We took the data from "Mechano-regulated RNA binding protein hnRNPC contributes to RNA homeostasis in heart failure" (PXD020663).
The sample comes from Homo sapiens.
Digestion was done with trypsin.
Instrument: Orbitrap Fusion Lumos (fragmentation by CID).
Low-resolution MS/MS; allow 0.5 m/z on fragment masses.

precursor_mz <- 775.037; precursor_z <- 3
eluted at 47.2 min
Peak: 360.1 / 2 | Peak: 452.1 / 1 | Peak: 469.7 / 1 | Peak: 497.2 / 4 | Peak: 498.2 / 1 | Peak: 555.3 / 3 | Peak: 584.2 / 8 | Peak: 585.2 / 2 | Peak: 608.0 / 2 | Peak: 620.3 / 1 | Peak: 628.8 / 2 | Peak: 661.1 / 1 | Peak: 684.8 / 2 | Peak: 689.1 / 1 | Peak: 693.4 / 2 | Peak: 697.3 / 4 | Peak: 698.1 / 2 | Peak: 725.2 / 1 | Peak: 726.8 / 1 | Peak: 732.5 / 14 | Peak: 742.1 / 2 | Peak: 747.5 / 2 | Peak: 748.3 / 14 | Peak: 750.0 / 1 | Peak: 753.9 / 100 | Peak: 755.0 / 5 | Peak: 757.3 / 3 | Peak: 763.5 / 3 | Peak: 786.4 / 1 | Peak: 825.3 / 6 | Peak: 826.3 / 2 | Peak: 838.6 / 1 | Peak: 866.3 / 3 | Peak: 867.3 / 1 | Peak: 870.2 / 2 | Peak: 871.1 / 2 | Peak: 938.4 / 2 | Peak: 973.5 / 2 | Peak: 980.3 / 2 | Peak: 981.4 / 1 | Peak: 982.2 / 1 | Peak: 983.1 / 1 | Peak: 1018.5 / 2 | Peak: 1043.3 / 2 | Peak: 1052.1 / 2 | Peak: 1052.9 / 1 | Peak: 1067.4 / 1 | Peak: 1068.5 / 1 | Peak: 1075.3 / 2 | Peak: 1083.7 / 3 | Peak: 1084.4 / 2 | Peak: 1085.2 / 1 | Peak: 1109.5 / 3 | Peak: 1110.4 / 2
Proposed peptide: [+304.2071]-M[+15.9949]EGDLNEM[+15.9949]EIQLSHANR - 90%
Intensity explained: 19%
Backbone bonds with an ion: 9 of 16
Measured neutral mass: 2322.089 Da
Fragment annotation: y4 497.2; y4 M+1 498.2; y5 584.2; y5 M+1 585.2; b8(2+) 628.8; y6 697.3; y6 M+1 698.1; y7 825.3; y7 M+1 826.3; b5 866.3; b5 M+1 867.3; y8 938.4; b6 980.3; b6 M+1 981.4; b7 1109.5; b7 M+1 1110.4